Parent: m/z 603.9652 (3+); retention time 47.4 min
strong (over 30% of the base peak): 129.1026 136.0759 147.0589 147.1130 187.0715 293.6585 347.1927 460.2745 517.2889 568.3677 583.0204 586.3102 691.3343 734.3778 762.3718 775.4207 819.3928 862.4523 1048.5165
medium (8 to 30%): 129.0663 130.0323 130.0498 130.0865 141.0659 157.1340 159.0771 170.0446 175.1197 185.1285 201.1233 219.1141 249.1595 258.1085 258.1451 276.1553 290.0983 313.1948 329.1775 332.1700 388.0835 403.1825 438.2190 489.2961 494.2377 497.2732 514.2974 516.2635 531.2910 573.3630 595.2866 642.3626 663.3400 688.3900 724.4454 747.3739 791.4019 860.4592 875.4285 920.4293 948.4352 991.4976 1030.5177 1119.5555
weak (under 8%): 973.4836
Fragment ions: y1 (147.1130) | y2 (276.1553) | y3 (347.1927) | y5 (573.3630) | y6 (688.3900) | y7 (775.4207) | y8 (862.4523) | y9 (991.4976) | y10 (1048.5165) | y11 (1119.5555) | b3 (313.1948) | b5 (517.2889) | b6 (691.3343) | b7 (762.3718) | b8 (819.3928) | b9 (948.4352) | y1-H2O (129.1026) | y1-NH3 (130.0865) | y2-H2O (258.1451) | y9-H2O (973.4836) | a5 (489.2961) | a6 (663.3400) | a7 (734.3778) | a8 (791.4019) | internal AG (129.0663) | internal IA-CO (157.1340) | internal GE-CO (159.0771) | internal IA (185.1285) | internal GE (187.0715) | internal AGE (258.1085) | internal SSD (290.0983) | internal SSDL (403.1825)
Sequences that fit:
- RVGFGC[+71.0371]AGESSDLIAEK | fairly confident
Elemental formula: C76H124N22O27S | Calculated monoisotopic mass: 1808.8727 Da | Share of listed intensity explained: 57% | Backbone bonds with an ion: 12 of 16 | Observed mass: 1808.874 Da | Order taken from the database: R1-G3, F4-G5

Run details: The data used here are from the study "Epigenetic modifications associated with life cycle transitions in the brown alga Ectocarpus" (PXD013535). Species sampled: Ectocarpus siliculosus. Sample details: strain: Ec32; material: histones from isolated nuclei; extract: acid-extracted histones, SDS-PAGE gel band, protease digest. Proteolytic enzyme: trypsin. Fragment spectra were generated by HCD and measured on Q Exactive HF-X.